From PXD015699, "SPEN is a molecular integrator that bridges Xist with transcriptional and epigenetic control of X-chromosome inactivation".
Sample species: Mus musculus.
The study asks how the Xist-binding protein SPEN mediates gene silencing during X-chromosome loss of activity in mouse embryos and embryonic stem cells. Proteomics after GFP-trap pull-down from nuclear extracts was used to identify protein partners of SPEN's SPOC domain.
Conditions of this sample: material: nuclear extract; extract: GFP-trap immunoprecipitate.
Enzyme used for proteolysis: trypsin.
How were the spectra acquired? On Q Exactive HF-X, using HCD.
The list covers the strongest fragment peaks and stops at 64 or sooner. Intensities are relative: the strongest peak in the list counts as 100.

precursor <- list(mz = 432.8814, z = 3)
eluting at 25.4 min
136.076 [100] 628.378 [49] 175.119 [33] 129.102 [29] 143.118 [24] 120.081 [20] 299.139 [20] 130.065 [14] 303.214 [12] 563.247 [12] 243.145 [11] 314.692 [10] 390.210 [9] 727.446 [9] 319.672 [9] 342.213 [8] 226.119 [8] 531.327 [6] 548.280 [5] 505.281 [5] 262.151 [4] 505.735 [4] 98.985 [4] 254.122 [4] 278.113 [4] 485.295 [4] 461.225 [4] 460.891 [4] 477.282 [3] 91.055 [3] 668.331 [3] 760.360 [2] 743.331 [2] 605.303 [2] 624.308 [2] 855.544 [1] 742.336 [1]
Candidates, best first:
#1 SNIRDSSFQSR (confident)
Calculated monoisotopic mass: 1295.6218 Da | Mass error: +0.4 ppm | Matched intensity: 18% | Bonds covered: 7 of 10 | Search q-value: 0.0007 | Protein: DNA polymerase delta catalytic subunit (Pold1, P52431) | Residues: 427-437 | Taxon: Mus musculus | Precursor neutral mass: 1295.622 Da | Stretches of unproven order: I3-S6
Explained peaks: F immonium = 120.08; y1 = 175.12; y2 = 262.15; y3 = 390.21; y9^2+ = 548.28; y10^2+ = 605.30; y5 = 624.31; b7-17 = 743.33; b7 = 760.36